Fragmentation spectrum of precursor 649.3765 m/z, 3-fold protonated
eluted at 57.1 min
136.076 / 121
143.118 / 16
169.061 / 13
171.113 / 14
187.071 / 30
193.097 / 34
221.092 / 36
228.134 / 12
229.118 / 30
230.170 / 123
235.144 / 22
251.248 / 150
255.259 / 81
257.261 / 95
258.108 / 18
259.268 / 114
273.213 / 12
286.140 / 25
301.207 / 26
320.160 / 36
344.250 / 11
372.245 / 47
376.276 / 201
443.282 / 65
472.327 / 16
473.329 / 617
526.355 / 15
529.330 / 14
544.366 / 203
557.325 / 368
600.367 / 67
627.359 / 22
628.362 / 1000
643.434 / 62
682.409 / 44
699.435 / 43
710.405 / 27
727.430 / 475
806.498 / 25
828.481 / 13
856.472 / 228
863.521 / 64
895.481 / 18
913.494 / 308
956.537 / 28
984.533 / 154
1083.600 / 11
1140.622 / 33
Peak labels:
y1	376.276
y2	473.329
y3	544.366
y4	643.434
y5	806.498
y6	863.521
b1	301.207
b2	372.245
b3	443.282
b4	557.325
b5	628.362
b6	727.430
b7	856.472
b8	913.494
b9	984.533
b10	1083.600
b11	1140.622
y3-18	526.355
b6-17	710.405
b8-18	895.481
a1	273.213
a2	344.250
a4	529.330
a5	600.367
a6	699.435
a7	828.481
a9	956.537
AV-28 internal	143.118
EG-18 internal	169.061
AV internal	171.113
EG internal	187.071
GY-28 internal	193.097
GY internal	221.092
GAV internal	228.134
VE internal	229.118
EGA internal	258.108
VEG internal	286.140
VGY internal	320.160
imm Y	136.076
cleaved tag	230.170
Plausible peptides:
#1 [+229.1629]-AAANAVEGAVGYVAPK[+229.1629], probability 0.99
Mods: a TMT 6/10/11-plex tag on the N-terminus and a TMT 6/10/11-plex tag on K16; Elemental formula: C82[13C]8H146N20[15N]2O25; Theoretical neutral mass: 1945.1039 Da; Share of listed intensity explained: 89%; Backbone bonds with an ion: 15 of 15; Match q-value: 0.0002; Neutral mass: 1945.108 Da

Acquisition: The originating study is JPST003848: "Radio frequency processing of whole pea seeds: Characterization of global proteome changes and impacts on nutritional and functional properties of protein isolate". Source organism: Lathyrus oleraceus subsp. oleraceus. Sample details: material: seed protein isolate. The protein sample was treated with trypsin for digestion. Recorded on Q Exactive.